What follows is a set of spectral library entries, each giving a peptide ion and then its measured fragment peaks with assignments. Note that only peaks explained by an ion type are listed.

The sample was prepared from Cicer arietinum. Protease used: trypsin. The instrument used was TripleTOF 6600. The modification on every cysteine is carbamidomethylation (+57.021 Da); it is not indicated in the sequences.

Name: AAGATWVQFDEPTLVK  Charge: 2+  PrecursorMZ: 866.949
    [200.11, 666] "b3"
    [354.18, 833] "b5-H2O"
    [686.41, 833] "y6"
    [801.43, 666] "y7"
    [948.50, 833] "y8"
    [1059.54, 833] "y9-NH3"
    [1076.54, 648] "y9"
    [1175.62, 833] "y10"
    [1176.53, 166] "b11"
    [1361.71, 999] "y11"
Confidence: confident, 99%